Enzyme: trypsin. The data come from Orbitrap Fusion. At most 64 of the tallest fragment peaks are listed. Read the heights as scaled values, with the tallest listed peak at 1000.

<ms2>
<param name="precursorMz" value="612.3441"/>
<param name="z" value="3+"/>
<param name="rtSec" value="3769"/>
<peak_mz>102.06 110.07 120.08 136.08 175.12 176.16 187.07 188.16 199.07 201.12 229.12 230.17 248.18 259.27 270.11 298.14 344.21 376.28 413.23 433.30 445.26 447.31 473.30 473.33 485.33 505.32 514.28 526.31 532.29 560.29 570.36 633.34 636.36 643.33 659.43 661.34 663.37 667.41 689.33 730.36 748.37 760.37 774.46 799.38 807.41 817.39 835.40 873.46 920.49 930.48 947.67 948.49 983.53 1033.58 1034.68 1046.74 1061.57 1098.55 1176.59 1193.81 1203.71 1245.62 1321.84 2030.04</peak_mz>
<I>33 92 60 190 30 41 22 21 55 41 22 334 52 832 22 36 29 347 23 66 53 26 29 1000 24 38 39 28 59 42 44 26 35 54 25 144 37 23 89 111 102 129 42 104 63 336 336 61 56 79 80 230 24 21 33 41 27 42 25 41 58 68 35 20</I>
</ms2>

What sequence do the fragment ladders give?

Precursor (3+) at m/z 612.3441: neutral mass 1834.010 Da.

With water plus a proton (19.018) as the starting point, the y ladder from the C-terminus reads:
y1 376.28: +357.26 = K(+229.16)
y2 473.33: +97.05 = P
y4 659.43: +186.10 = a gap that fits S + V (order open)
y5 774.46: +115.03 = D
MH+ - last y ion: 1060.56 = a gap, left open

b series, N-terminal residue first, counted from a proton (1.007):
b1 344.21: +343.20 = N with the terminal +229.16
b2 445.26: +101.05 = T
b3 532.29: +87.03 = S
b4 661.34: +129.05 = E
b5 748.37: +87.03 = S
b6 835.40: +87.03 = S
b7 948.49: +113.09 = L/I
b8 1061.57: +113.08 = L/I
b9 1176.59: +115.02 = D

These steps get as far as [+229.1629]-NTSESSLLD<186.10>PK[+229.1629], leaving the gaps open. Mass does not tell L from I, so L stands for either.

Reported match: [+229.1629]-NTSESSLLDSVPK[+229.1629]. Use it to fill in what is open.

186.10: SV, 186.100 by calculation
Peptide mass: 1834.009 Da (calculated).

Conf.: 99%
Identified fragments: 473.33 [y2], 376.28 [y1], 817.39 [b6-H2O], 835.40 [b6], 230.17 [intact tag], 948.49 [b7], 661.34 [b4], 730.36 [b5-H2O], 748.37 [b5], 930.48 [b7-H2O], 1245.62 [b10-H2O], 807.41 [a6], 532.29 [b3], 920.49 [a7], 643.33 [b4-H2O], 445.26 [b2], 774.46 [y5], 201.12 [SL internal], 514.28 [b3-H2O], 102.06 [immonium E], 344.21 [b1], 1061.57 [b8], 633.34 [a4], 1176.59 [b9], 659.43 [y4], 229.12 [LD internal], 1033.58 [a8]